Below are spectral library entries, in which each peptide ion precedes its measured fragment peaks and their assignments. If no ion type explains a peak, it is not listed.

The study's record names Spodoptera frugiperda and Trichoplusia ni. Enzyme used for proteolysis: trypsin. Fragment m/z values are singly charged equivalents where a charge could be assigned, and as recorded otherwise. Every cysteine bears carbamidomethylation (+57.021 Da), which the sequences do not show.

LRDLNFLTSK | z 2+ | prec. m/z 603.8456
120.08	9	immonium F
129.10	11	y1-H2O
130.09	3	y1-NH3
147.11	12	y1
216.13	2	y2-H2O
234.14	11	y2
335.19	9	y3
460.24	3	y8-H2O 2+
612.35	8	b5
731.42	5	a6
759.42	19	b6
844.51	8	a7
872.50	16	b7
945.55	3	a8
973.54	13	b8
1060.57	3	b9
1206.69	100	precursor
Match probability: 99%

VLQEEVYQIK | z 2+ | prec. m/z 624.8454
130.09	10	y1-NH3
136.08	9	immonium Y
147.11	48	y1
185.16	100	a2
213.16	17	b2
242.15	18	int. LQ
292.13	11	int. YQ
388.26	12	y3
551.32	67	y4
779.43	15	y6
908.47	38	y7
909.47	44	y7 isotope
1018.52	83	y8-H2O
1019.50	34	y8-NH3
1036.54	19	y8
Match probability: 99%

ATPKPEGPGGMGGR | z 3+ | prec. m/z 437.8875
145.10	19	a2
173.09	17	b2
199.11	2	int. TP
226.16	18	int. PK
227.10	9	int. PE
289.16	12	y3
316.15	9	y7 2+
420.20	3	y4
477.22	13	y5
534.24	25	y6
570.29	4	y12 2+
631.30	3	y7
663.34	3	b7-H2O
688.32	25	y8
817.36	8	y9
914.41	100	y10
1042.51	8	y11
Match probability: 99%

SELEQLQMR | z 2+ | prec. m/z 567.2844
158.09	3	y1-NH3
175.12	17	y1
189.09	46	a2
199.07	2	b2-H2O
215.14	13	int. EL-CO
217.08	65	b2
243.13	17	int. EL
289.13	3	y2-NH3
306.16	11	y2
330.17	13	b3
353.18	4	int. LEQ-H2O
371.19	4	int. LEQ
417.19	3	y3-NH3
434.22	25	y3
547.30	26	y4
658.33	5	y5-NH3
675.36	73	y5
786.39	5	y6-H2O
787.38	4	y6-NH3
804.40	100	y6
917.49	92	y7
Match probability: 99%

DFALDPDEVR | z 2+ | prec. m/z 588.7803
120.08	4	immonium F
175.12	3	y1
235.11	54	a2
263.10	42	b2
274.19	4	y2
300.15	3	int. ALD
334.14	27	b3
403.23	4	y3
615.31	100	y5
730.34	29	y6
843.43	21	y7
914.46	32	y8
Match probability: 99%